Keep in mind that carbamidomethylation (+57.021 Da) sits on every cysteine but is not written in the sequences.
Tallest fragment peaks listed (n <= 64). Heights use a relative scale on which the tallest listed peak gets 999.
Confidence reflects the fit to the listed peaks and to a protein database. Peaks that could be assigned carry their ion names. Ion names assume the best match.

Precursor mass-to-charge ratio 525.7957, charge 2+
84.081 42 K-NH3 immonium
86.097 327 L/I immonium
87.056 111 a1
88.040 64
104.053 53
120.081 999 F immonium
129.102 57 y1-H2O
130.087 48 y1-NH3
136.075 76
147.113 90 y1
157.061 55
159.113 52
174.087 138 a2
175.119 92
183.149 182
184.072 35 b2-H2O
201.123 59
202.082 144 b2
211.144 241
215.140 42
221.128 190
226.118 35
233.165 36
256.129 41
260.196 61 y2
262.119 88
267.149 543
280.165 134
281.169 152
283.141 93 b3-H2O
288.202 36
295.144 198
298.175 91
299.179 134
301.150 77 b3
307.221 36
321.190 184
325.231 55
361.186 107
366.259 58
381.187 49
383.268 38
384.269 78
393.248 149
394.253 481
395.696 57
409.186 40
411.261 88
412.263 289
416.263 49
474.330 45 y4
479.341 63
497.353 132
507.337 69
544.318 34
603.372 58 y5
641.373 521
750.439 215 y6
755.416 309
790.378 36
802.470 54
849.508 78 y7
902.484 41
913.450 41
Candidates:
1. NSVFETLLK	high, 99%
Mass error: +1.1 ppm | Intensity explained: 32% | Bond coverage: 6 of 8 | Source protein: Fatty acyl-CoA reductase (PSYICH_LOCUS10074, A0A9P0D4R5) | Protein positions: 65-73 | Protein's organism: Psylliodes chrysocephalus | Order not shown by the fragments: N1-S2, T6-L7
Probable co-eluting peptide: FFNPQQLR [z=2] - y1 = 175.119; y2 = 288.202; b2 = 295.144; b3 = 409.186; y3 = 416.263; y4 = 544.318; y5 = 641.373; y6 = 755.416; y7 = 902.484

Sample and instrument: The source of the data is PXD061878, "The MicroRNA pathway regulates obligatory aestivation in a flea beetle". The sample derives from Psylliodes chrysocephalus. enzyme=trypsin. The instrument in this experiment was Q Exactive; ions were fragmented by HCD.